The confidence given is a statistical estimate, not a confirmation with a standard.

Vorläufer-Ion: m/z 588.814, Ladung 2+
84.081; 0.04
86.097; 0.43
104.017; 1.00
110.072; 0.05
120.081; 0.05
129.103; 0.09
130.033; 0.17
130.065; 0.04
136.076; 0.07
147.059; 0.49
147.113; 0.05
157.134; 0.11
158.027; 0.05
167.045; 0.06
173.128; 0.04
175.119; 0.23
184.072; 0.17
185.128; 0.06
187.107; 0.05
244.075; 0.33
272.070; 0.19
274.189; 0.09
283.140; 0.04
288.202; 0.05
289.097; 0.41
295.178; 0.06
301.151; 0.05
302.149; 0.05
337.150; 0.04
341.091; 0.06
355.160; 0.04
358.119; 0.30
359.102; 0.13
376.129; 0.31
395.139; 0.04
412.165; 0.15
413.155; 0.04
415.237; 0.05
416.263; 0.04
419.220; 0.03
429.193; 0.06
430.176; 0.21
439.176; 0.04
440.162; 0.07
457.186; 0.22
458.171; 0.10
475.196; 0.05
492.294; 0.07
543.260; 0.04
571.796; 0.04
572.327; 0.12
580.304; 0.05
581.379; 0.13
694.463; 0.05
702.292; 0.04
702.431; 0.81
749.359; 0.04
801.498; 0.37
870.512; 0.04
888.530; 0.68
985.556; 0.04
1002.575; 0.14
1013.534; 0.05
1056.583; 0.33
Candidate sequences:
#1 C(pam)NSVLPGFIR [very strong]
Modifications: propionamide on C1 | Theoretical neutral mass: 1175.6121 Da | Share of listed intensity explained: 57% | Backbone bonds with an ion: 8 of 9 | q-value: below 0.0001 | From protein: (3R)-3-hydroxyacyl-CoA dehydrogenase (HSD17B8, A0AAF6DLJ3) | Order taken from the database: G7-F8
Assignments:
84.081; 0.04 <?>
86.097; 0.43 <immonium L/I>
104.017; 1.00 <?>
110.072; 0.05 <?>
120.081; 0.05 <immonium F>
129.103; 0.09 <?>
130.033; 0.17 <?>
130.065; 0.04 <?>
136.076; 0.07 <?>
147.059; 0.49 <a1>
147.113; 0.05 <?>
157.134; 0.11 <?>
158.027; 0.05 <?>
167.045; 0.06 <?>
173.128; 0.04 <?>
175.119; 0.23 <y1>
184.072; 0.17 <?>
185.128; 0.06 <?>
187.107; 0.05 <int SV>
244.075; 0.33 <?>
272.070; 0.19 <b2-NH3>
274.189; 0.09 <?>
283.140; 0.04 <int NSV-H2O>
288.202; 0.05 <y2>
289.097; 0.41 <b2>
295.178; 0.06 <y5++>
301.151; 0.05 <int NSV>
302.149; 0.05 <int PGF>
337.150; 0.04 <?>
341.091; 0.06 <?>
355.160; 0.04 <?>
358.119; 0.30 <b3-H2O>
359.102; 0.13 <b3-NH3>
376.129; 0.31 <b3>
395.139; 0.04 <?>
412.165; 0.15 <?>
413.155; 0.04 <?>
415.237; 0.05 <int LPGF>
416.263; 0.04 <?>
419.220; 0.03 <?>
429.193; 0.06 <?>
430.176; 0.21 <?>
439.176; 0.04 <?>
440.162; 0.07 <?>
457.186; 0.22 <b4-H2O>
458.171; 0.10 <b4-NH3>
475.196; 0.05 <b4>
492.294; 0.07 <y4>
543.260; 0.04 <?>
571.796; 0.04 <?>
572.327; 0.12 <?>
580.304; 0.05 <prec-NH3++>
581.379; 0.13 <?>
694.463; 0.05 <?>
702.292; 0.04 <?>
702.431; 0.81 <y6>
749.359; 0.04 <?>
801.498; 0.37 <y7>
870.512; 0.04 <y8-H2O>
888.530; 0.68 <y8>
985.556; 0.04 <y9-NH3>
1002.575; 0.14 <y9>
1013.534; 0.05 <?>
1056.583; 0.33 <?>

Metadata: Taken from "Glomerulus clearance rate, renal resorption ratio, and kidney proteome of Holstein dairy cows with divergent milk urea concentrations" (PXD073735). The material is from Bos taurus. Sample conditions: strain: German Holstein; material: kidney cortex and medulla; medium: total mixed ration, 15% crude protein. Protease for the digest: trypsin. The instrument was Q Exactive HF.